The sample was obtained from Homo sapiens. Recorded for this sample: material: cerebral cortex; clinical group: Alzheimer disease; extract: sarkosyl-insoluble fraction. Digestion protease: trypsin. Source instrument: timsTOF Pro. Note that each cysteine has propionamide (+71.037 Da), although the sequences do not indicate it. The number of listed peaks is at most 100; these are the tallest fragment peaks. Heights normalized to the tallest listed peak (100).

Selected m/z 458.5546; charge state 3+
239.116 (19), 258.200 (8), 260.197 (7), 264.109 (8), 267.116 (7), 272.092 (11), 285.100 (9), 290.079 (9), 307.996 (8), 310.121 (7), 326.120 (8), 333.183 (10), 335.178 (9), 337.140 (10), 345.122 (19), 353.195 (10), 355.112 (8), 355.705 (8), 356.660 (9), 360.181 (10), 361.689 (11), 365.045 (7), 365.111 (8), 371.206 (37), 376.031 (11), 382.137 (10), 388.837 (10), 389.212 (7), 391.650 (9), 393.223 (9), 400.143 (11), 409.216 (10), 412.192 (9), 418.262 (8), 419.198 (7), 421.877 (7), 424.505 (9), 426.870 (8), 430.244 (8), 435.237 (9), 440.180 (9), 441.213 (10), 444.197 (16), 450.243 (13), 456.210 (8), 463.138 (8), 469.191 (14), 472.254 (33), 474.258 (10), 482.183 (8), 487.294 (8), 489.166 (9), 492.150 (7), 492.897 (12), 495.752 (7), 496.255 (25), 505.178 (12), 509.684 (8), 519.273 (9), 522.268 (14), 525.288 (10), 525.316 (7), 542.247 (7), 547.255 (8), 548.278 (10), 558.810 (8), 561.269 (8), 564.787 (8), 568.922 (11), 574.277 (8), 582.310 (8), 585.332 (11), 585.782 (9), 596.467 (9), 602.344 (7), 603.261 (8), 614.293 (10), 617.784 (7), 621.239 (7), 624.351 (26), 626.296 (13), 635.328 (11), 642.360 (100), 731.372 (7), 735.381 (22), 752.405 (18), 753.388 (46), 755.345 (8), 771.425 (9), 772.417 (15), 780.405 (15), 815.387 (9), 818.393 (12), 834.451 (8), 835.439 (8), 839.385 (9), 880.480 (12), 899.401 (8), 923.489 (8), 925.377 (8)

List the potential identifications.
NTDCVQGLTHSK
Confidence: 99%
Not ruled out: none

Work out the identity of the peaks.
m/z 371.206: y3
m/z 472.254: y4
m/z 585.332: y5
m/z 642.360: y6
m/z 435.237: y8^2
m/z 522.268: y9^2
m/z 505.178: b4
m/z 353.195: y3-H2O
m/z 624.351: y6-H2O
m/z 752.405: y7-H2O
m/z 753.388: y7-NH3

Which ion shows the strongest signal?
m/z 642.360: y6, the last 6 residues (GLTHSK), charge 1+.

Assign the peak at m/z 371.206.
At m/z 371.206 the ion is y3, which denotes the last 3 residues (HSK), charge 1+.

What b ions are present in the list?
b4.